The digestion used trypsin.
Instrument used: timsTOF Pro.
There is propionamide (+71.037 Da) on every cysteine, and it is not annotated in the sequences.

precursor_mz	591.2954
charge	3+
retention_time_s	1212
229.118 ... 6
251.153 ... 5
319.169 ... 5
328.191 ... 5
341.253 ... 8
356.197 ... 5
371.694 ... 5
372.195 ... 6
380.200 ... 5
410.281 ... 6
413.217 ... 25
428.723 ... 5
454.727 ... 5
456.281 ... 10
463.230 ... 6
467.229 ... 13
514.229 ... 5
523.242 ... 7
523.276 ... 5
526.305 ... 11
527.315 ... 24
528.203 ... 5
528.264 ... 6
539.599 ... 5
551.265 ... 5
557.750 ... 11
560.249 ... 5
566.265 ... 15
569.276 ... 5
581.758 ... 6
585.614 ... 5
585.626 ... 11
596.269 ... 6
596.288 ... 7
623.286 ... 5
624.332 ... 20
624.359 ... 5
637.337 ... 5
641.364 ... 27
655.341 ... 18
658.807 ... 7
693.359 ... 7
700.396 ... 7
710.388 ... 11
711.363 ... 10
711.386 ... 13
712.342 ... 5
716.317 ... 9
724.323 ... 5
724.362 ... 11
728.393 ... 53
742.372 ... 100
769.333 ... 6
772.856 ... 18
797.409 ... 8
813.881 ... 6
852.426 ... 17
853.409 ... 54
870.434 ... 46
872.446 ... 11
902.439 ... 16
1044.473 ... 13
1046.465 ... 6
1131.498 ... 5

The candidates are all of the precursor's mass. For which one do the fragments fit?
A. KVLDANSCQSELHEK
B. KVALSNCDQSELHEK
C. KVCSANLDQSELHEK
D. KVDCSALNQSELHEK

Option A.

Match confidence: 99%
Fragment matches:
- y3, 413.217
- y4, 526.305
- y5, 655.341
- y6, 742.372
- y6++, 371.694
- y7, 870.434
- y8, 1044.473
- y9, 1131.498
- y9++, 566.265
- y10++, 623.286
- y11++, 658.807
- y12++, 716.317
- y13++, 772.856
- b3, 341.253
- b4, 456.281
- b5, 527.315
- b6, 641.364
- b7, 728.393
- b8, 902.439
- y5-H2O, 637.337
- y5-H2O++, 319.169
- y6-H2O, 724.362
- y7-H2O, 852.426
- y7-NH3, 853.409
- y8-NH3++, 514.229
- y9-NH3++, 557.750
- y14-NH3++, 813.881
- b6-NH3, 624.332
- b7-H2O, 710.388
- b7-NH3, 711.363
- a7, 700.396
- prec-NH3+++, 585.614
- internal LD, 229.118
- internal LH, 251.153
- internal SELH, 467.229